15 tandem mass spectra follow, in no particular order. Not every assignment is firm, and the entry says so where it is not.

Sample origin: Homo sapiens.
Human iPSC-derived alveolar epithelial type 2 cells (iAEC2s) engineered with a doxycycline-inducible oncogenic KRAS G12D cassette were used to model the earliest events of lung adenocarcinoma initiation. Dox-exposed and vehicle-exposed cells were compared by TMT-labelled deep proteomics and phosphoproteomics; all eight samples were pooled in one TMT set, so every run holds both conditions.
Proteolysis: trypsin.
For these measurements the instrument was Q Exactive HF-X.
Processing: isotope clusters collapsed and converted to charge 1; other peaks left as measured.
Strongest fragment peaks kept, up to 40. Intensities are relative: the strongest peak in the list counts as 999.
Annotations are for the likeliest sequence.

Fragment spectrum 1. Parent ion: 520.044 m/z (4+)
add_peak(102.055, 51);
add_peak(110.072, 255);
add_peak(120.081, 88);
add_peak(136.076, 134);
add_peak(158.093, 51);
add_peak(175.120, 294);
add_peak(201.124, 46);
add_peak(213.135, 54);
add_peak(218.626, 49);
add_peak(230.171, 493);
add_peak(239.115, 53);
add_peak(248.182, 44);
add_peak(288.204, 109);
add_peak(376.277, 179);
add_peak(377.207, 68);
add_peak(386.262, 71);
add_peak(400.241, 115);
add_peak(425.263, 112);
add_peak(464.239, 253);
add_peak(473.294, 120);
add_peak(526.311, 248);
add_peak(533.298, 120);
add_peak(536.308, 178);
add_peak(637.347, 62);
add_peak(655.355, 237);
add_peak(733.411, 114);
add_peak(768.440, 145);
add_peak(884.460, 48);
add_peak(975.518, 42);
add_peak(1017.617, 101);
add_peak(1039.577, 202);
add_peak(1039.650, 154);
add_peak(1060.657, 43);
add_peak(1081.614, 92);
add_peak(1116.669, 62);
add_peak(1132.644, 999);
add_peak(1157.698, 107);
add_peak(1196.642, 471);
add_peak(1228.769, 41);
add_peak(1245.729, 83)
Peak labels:
y1 +R 175.120
y2 +L 288.204
y3 +H 425.263
y3++ 213.135
y4 +T 526.311
y5 +E 655.355
y6 +L 768.440
b1 +(+229.16)-M(+15.99) 377.207
b2 +S 464.239
b5 +PYK(+229.16) 1081.614
b6 +D 1196.642
y1-NH3 158.093
y5-H2O 637.347
b2-CH4SO 400.241
b5-CH4SO 1017.617
b6-CH4SO 1132.644
b7-CH4SO 1245.729
a3 533.298
int. TH 239.115
int. K(+229.16)D 473.294
int. PYK(+229.16)D 733.411
immonium E 102.055
immonium H 110.072
immonium Y 136.076
intact tag 230.171
Best match: (+229.16)-M(+15.99)SPYK(+229.16)DILETHLR - 0.99

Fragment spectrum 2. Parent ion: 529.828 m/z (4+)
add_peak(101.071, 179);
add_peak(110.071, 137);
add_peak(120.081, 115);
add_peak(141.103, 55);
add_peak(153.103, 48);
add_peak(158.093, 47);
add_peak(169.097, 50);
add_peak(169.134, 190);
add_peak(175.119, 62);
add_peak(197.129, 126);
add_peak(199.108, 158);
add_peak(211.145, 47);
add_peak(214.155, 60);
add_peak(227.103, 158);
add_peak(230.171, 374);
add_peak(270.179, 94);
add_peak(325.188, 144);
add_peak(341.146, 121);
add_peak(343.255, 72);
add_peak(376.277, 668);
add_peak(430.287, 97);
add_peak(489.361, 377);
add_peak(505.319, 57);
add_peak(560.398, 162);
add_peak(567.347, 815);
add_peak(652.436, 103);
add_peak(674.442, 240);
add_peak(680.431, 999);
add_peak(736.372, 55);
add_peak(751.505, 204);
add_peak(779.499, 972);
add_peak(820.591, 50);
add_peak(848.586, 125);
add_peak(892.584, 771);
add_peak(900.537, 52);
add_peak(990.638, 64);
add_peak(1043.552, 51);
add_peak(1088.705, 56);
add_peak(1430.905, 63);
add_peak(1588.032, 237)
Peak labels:
y1 +K(+229.16) 376.277
y2 +L 489.361
y3 +A 560.398
y4 +N 674.442
y6 +PE 900.537
b1 +(+229.16)-I 343.255
b2 +S 430.287
b3 +H 567.347
b4 +L 680.431
b5 +V 779.499
b6 +L 892.584
b8 +PV 1088.705
a4 652.436
a5 751.505
int. PV-CO 169.134
int. PV 197.129
int. PE-CO 199.108
int. LP 211.145
int. PE 227.103
int. PVQ 325.188
int. PEN 341.146
immonium Q 101.071
immonium H 110.071
intact tag 230.171
Best match: (+229.16)-ISHLVLPVQPENALK(+229.16) - 0.99

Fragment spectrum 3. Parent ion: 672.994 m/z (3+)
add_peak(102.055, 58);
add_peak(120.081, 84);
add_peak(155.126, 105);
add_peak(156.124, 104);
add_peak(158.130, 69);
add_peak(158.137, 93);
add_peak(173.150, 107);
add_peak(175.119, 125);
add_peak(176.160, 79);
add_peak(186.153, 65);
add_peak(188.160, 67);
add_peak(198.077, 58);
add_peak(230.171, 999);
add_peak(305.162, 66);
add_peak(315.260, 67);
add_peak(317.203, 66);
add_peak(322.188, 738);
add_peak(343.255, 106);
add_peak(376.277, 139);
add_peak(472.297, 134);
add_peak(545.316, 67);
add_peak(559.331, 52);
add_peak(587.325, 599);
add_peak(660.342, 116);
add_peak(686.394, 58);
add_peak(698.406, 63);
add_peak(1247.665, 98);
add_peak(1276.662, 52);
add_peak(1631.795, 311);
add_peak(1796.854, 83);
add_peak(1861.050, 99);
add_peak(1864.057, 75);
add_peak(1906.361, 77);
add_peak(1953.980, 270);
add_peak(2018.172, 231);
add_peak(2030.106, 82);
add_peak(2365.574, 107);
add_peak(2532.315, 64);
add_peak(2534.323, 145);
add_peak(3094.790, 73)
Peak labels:
y1 +R 175.119
y2 +F 322.188
b1 +(+229.16)-S 317.203
b3 +LE 559.331
y2-NH3 305.162
b4-NH3 698.406
b14-CH4SO 1631.795
immonium E 102.055
immonium F 120.081
intact tag 230.171
Best match: (+229.16)-SLERPMSSASM(+15.99)ASDFR - 0.60 or (+229.16)-SLERPM(+15.99)SSASMASDFR - 0.25
Same sequence; the site is what is uncertain.

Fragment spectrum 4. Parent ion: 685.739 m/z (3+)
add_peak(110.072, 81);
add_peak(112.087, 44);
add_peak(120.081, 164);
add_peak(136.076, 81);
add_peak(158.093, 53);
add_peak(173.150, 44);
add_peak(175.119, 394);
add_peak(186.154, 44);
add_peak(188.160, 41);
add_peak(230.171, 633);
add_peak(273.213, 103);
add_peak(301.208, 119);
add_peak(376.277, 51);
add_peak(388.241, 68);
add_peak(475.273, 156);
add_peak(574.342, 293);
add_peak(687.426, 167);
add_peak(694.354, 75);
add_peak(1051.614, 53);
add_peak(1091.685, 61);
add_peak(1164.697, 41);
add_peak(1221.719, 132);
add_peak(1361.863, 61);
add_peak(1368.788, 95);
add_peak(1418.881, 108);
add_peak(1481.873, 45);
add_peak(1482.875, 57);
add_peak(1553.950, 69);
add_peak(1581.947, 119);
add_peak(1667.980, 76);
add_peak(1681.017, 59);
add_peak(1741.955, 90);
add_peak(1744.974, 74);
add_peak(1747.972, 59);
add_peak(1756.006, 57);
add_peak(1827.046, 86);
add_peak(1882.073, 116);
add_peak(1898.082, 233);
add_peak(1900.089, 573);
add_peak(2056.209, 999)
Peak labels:
y1 +R 175.119
y6 694.354
y7 +K(+229.16) 1051.614
y8 +L 1164.697
y9 +G 1221.719
y10 +F 1368.788
y11 +I 1481.873
y13 +SV 1667.980
b1 +(+229.16)-A 301.208
b2 +S 388.241
b3 +S 475.273
b4 +V 574.342
b5 +I 687.426
b9 1361.863
b10 +G 1418.881
b11 +Y 1581.947
b12 +V 1681.017
y1-NH3 158.093
a1 273.213
a11 1553.950
immonium R-NH3 112.087
immonium F 120.081
immonium Y 136.076
intact tag 230.171
y11 M+1 1482.875
Best match: (+229.16)-ASSVIFGLK(+229.16)GYVAER - 0.99

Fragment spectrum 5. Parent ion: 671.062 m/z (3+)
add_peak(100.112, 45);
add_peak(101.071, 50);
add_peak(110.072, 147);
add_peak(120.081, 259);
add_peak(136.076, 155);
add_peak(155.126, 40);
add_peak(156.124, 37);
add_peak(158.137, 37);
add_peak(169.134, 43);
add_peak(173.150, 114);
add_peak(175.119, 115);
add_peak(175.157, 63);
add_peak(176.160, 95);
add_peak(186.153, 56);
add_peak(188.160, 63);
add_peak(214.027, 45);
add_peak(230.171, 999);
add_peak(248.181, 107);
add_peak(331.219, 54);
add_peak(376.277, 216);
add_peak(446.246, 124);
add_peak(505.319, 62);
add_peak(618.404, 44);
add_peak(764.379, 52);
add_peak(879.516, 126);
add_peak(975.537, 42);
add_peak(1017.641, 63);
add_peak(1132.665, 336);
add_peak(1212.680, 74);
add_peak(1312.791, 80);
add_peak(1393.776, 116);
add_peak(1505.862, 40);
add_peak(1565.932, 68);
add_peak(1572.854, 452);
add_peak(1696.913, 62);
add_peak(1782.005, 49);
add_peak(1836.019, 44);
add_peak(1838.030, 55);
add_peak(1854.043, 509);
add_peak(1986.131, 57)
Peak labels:
y1 +K(+229.16) 376.277
y2 +E 505.319
y3 +L 618.404
y5 +FN 879.516
y9 1565.932
b1 +(+229.16)-T 331.219
b2 +D 446.246
b5 +TK(+229.16)L 1017.641
b6 +D 1132.665
b8 +FN 1393.776
immonium F 120.081
intact tag 230.171
Best match: (+229.16)-TDTK(+229.16)LDFNLEK(+229.16) - 0.99

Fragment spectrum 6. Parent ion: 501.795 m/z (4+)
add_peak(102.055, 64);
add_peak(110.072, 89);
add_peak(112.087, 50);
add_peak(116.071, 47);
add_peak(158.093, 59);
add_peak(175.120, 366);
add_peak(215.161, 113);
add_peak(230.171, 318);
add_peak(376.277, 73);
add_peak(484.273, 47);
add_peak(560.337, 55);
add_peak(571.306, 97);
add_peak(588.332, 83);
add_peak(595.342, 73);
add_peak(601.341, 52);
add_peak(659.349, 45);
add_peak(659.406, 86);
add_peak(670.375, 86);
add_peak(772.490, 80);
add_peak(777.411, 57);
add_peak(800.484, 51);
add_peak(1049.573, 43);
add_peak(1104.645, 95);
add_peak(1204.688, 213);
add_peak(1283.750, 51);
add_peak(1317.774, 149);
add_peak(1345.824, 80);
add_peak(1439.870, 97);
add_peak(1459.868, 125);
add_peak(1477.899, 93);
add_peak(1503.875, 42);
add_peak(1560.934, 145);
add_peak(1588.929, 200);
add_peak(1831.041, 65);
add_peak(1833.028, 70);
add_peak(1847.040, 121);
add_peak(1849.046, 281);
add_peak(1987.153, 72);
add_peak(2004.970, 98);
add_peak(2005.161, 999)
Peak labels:
y1 +R 175.120
y5 659.349
y8 +TSK(+229.16) 1204.688
y9 +L 1317.774
y11 +SV 1503.875
b3 +(+229.16)-RDS 588.332
b5 +VL 800.484
b8 +TSK(+229.16) 1345.824
b9 +N 1459.868
y1-NH3 158.093
b2-NH3 484.273
b3-NH3 571.306
b4-NH3 670.375
a3 560.337
a5 772.490
immonium E 102.055
immonium R-NH3 112.087
intact tag 230.171
Best match: (+229.16)-RDSVLTSK(+229.16)NQIER - 0.99

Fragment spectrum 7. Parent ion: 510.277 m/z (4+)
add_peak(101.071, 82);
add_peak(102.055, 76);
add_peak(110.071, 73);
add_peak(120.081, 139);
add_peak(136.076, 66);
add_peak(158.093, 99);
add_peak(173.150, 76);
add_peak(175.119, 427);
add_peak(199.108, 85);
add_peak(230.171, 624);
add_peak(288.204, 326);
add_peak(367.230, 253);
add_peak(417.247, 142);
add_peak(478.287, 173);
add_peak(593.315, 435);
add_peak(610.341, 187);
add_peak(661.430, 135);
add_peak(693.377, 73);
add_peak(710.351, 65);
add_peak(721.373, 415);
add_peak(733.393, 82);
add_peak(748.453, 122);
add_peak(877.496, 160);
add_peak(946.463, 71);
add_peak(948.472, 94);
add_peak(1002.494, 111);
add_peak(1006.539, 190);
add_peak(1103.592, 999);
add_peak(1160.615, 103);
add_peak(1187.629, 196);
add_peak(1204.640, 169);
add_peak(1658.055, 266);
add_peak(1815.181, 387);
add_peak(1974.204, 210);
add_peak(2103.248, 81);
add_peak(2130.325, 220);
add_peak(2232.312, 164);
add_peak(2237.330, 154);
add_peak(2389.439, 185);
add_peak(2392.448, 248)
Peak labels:
y1 +R 175.119
y4 +SK(+229.16)E 748.453
y5 +E 877.496
y6 +E 1006.539
y7 +P 1103.592
y8 +T 1204.640
b2 +(+229.16)-TF 478.287
b3 +D 593.315
b4 +Q 721.373
y1-NH3 158.093
a4 693.377
int. TP 199.108
immonium Q 101.071
immonium E 102.055
immonium F 120.081
intact tag 230.171
Best match: (+229.16)-TFDQLTPEESK(+229.16)ER - 0.99

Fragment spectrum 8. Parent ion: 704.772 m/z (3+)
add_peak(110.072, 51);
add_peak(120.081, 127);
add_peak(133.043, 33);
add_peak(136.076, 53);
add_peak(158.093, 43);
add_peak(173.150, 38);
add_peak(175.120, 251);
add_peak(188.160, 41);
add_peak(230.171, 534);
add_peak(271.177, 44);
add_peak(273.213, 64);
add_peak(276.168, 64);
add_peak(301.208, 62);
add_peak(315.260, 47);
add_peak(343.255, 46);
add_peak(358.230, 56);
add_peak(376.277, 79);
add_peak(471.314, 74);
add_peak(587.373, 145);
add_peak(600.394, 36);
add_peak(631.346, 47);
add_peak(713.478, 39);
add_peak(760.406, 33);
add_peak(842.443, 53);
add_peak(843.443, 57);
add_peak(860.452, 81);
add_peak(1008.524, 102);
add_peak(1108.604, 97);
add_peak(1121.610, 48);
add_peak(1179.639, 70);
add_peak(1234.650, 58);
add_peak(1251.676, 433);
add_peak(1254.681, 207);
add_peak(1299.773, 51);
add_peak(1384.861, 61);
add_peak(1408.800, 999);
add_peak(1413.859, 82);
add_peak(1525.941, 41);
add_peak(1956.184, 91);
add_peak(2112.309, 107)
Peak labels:
y1 +K(+229.16) 376.277
y3 +PN 587.373
b1 +(+229.16)-I 343.255
b8 1299.773
b10 +LI 1525.941
a1 315.260
precursor 2112.309
intact tag 230.171
Best match: (+229.16)-IGNELEK(+229.16)GLIPNK(+229.16) - 0.90

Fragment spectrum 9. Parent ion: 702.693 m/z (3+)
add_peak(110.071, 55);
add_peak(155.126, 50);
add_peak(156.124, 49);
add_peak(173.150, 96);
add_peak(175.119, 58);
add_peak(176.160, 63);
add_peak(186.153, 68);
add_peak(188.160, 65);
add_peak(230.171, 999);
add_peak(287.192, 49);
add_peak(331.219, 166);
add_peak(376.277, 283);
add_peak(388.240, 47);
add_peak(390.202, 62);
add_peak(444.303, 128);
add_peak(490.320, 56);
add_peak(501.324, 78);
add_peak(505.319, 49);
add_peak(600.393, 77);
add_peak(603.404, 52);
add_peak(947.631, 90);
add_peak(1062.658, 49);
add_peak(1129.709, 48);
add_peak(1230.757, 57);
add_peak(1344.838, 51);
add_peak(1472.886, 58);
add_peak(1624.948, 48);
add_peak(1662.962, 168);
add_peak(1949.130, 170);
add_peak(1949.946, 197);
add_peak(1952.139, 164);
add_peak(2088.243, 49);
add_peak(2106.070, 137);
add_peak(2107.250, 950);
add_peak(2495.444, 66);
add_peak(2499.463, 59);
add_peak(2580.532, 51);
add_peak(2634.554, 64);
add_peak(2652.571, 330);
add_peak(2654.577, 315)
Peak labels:
y1 +K(+229.16) 376.277
y4 +K(+229.16)VD 947.631
y5 +D 1062.658
b1 +(+229.16)-C(+57.02) 390.202
precursor 2106.070
intact tag 230.171
Best match: (+229.16)-C(+57.02)FC(+57.02)MTDDK(+229.16)VDK(+229.16) - 0.90

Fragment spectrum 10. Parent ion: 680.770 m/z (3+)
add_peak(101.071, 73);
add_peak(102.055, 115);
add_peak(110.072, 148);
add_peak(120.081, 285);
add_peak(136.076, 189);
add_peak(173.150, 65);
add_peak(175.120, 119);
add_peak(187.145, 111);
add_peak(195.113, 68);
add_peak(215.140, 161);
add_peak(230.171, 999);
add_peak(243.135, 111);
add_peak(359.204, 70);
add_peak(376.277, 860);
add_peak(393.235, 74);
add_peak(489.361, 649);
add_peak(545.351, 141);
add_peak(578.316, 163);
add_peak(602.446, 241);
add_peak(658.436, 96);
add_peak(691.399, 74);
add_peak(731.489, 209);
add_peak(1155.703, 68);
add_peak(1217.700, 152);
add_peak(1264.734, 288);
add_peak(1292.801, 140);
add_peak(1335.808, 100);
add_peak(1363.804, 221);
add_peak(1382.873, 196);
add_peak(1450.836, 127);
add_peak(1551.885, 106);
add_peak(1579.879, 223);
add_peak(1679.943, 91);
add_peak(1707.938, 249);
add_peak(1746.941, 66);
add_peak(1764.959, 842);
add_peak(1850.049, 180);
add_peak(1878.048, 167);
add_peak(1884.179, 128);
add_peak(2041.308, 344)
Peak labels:
y1 +R 175.120
y11 1382.873
b3 +(+229.16)-TTL 545.351
b4 +L 658.436
intact tag 230.171
Best match: (+229.16)-TTLLPGLLK(+229.16)TIAANR - 0.60

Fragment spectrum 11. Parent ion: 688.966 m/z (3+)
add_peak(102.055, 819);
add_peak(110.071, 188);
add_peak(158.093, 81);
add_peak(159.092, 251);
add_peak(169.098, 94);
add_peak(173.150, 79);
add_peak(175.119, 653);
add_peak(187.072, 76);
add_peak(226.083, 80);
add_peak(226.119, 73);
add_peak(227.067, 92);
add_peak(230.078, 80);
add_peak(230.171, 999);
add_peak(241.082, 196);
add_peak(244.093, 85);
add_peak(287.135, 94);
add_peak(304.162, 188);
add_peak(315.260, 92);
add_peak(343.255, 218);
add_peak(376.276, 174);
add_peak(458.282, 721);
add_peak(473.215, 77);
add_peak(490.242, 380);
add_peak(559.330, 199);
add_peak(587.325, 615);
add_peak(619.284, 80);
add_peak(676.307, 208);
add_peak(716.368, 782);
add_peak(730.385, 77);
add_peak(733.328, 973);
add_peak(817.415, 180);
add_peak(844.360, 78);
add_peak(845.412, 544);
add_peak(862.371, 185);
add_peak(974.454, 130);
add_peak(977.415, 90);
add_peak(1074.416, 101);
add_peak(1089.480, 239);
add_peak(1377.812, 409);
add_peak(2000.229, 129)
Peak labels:
y1 +R 175.119
y2 +E 304.162
y3 +W 490.242
y4 +E 619.284
y5 +G 676.307
y6 +G 733.328
y7 +E 862.371
b1 +(+229.16)-L 343.255
b2 +D 458.282
b3 +E 587.325
b4 +E 716.368
b5 +E 845.412
b6 +E 974.454
b7 +D 1089.480
y1-NH3 158.093
y2-NH3 287.135
y3-NH3 473.215
y7-H2O 844.360
y9-NH3 1074.416
a1 315.260
a3 559.330
a5 817.415
int. EG 187.072
int. NE-H2O 226.083
int. DN 230.078
int. NE 244.093
immonium E 102.055
immonium W 159.092
intact tag 230.171
Best match: (+229.16)-LDEEEEDNEGGEWER - 0.99

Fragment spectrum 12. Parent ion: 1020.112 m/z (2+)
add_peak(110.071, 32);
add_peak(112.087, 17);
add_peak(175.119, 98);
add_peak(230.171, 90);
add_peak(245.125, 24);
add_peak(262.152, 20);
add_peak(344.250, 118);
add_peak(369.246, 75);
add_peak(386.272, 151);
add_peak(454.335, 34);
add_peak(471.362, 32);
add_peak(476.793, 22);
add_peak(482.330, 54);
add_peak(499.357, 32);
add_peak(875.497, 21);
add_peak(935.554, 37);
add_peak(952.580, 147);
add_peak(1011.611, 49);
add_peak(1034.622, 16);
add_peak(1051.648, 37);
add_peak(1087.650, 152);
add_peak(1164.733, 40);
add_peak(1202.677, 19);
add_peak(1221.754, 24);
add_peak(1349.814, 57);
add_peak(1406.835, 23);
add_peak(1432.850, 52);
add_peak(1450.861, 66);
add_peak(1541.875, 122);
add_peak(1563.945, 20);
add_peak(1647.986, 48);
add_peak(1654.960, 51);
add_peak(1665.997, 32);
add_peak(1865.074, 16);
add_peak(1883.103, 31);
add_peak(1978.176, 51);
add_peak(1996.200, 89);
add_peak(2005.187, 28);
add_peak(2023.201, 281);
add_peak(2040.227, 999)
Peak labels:
y1 +R 175.119
y2 +S 262.152
y8 875.497
y10 +VI 1087.650
y11 +D 1202.677
b1 +(+229.16)-R 386.272
b2 +L 499.357
b7 952.580
b8 +V 1051.648
b9 +I 1164.733
b10 +G 1221.754
b11 +Q 1349.814
b12 +T 1450.861
b13 +I 1563.945
y2-NH3 245.125
b2-NH3 482.330
b7-NH3 935.554
b8-NH3 1034.622
b12-H2O 1432.850
a2 471.362
precursor-NH3++ 1011.611
immonium R-NH3 112.087
intact tag 230.171
Best match: (+229.16)-RLPGAIDVIGQTITISR - 0.99

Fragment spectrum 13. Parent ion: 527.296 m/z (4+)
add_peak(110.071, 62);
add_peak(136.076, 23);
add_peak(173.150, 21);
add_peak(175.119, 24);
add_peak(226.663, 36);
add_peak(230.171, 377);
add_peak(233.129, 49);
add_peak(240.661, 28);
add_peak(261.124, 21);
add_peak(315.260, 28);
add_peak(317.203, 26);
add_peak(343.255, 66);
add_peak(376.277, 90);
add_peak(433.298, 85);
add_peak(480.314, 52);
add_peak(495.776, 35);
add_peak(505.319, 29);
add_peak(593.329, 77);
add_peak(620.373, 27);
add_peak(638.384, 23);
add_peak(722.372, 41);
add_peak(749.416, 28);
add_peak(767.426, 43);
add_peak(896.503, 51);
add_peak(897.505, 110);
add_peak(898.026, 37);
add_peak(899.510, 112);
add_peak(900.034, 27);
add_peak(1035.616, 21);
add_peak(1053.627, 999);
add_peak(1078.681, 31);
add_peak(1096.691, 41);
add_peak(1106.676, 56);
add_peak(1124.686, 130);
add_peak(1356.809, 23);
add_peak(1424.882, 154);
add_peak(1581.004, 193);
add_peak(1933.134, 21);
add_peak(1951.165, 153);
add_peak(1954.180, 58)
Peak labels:
y1 +K(+229.16) 376.277
y2 +G 433.298
y3 +C(+57.02) 593.329
y4 +E 722.372
b1 +(+229.16)-I 343.255
b2 +H 480.314
b2++ 240.661
b4 +TG 638.384
b5 +E 767.426
b6 +K(+229.16) 1124.686
b4-H2O 620.373
b5-H2O 749.416
b6-H2O 1106.676
a1 315.260
a6 1096.691
immonium H 110.071
immonium Y 136.076
intact tag 230.171
Best match: (+229.16)-IHTGEK(+229.16)PYEC(+57.02)GK(+229.16) - 0.99

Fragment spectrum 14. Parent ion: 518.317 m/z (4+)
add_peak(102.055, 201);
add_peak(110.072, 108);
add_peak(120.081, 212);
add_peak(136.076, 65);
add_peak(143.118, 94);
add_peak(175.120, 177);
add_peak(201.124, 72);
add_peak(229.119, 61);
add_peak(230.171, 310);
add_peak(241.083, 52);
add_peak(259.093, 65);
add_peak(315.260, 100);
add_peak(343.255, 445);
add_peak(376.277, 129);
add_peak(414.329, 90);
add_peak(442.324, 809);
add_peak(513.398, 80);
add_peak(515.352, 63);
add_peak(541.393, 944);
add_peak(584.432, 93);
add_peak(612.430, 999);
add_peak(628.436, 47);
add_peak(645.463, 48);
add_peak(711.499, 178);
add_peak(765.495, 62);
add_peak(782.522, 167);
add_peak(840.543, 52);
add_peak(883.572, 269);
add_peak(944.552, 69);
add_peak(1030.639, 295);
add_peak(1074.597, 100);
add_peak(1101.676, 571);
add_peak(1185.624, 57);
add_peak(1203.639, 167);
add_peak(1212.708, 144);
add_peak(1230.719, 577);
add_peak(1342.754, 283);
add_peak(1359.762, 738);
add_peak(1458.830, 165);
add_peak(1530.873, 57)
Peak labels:
y1 +R 175.120
y3 +IK(+229.16) 645.463
y4 +H 782.522
y5 +T 883.572
y6 +F 1030.639
y7 +A 1101.676
y8 +E 1230.719
y9 +E 1359.762
y10 +V 1458.830
b1 +(+229.16)-L 343.255
b2 +V 442.324
b3 +V 541.393
b4 +A 612.430
b5 +V 711.499
b6 +E 840.543
y2-NH3 515.352
y3-NH3 628.436
y4-NH3 765.495
y8-H2O 1212.708
a1 315.260
a2 414.329
a3 513.398
a4 584.432
int. VE-CO 201.124
int. VE 229.119
int. EE-H2O 241.083
int. EE 259.093
immonium E 102.055
immonium H 110.072
immonium F 120.081
intact tag 230.171
Best match: (+229.16)-LVVAVEEAFTHIK(+229.16)R - 0.99

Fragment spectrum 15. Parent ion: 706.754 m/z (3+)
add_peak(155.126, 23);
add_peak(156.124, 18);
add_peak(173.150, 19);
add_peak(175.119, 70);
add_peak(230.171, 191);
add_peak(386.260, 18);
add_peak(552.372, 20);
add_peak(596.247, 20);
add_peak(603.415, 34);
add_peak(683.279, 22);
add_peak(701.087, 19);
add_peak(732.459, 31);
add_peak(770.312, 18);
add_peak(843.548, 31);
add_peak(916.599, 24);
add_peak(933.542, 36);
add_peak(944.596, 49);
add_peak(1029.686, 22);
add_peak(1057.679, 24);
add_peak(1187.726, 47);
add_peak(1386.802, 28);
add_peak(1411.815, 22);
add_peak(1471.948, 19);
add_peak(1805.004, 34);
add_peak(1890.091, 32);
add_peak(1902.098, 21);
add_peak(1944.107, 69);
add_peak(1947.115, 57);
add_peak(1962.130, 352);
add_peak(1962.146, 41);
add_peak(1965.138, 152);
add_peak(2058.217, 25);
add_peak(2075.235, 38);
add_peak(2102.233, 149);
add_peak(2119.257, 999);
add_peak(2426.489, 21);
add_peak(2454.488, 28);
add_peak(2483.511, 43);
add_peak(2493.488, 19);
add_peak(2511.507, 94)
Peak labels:
y1 +R 175.119
y3 +AK(+229.16) 603.415
y4 +E 732.459
b3 +(+229.16)-K(+229.16)QQ 843.548
b4 +T 944.596
b5 +L 1057.679
b8 +EAE 1386.802
a4 916.599
a5 1029.686
precursor-NH3+++ 701.087
intact tag 230.171
Best match: (+229.16)-K(+229.16)QQTLEAEEAK(+229.16)R - 0.90